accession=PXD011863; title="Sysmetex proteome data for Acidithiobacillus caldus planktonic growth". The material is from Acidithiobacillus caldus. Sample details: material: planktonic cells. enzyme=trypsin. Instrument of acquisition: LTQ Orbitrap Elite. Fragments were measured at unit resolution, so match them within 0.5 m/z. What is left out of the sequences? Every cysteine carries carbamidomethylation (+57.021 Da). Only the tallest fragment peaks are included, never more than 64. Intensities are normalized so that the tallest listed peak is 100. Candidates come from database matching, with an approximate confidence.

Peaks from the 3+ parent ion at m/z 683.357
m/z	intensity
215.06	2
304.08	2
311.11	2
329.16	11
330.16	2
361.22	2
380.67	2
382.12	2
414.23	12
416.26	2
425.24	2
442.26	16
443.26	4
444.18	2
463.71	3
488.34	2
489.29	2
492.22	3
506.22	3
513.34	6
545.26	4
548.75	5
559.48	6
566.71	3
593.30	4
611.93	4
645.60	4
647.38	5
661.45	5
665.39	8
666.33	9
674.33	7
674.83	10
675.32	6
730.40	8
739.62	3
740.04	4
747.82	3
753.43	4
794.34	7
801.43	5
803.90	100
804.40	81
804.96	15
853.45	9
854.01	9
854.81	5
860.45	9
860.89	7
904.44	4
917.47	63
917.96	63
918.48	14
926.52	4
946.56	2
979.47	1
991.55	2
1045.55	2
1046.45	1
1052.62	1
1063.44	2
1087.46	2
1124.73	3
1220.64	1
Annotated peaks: 311.11: b3-H2O+; 329.16: b3+; 414.23: a4+; 442.26: b4+; 443.26: b4+ iso1; 647.38: y11++; 730.40: y6-NH3+; 803.90: y14++; 860.45: y7+ or y15++; 917.96: y16++
Peptide call: TINIPDTVGYNLPDRFGR (0.90)
Elemental formula: C91H142N26O28 | Calculated monoisotopic mass: 2047.0487 Da | Backbone bonds with an ion: 4 of 17 | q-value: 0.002 | Observed mass: 2047.049 Da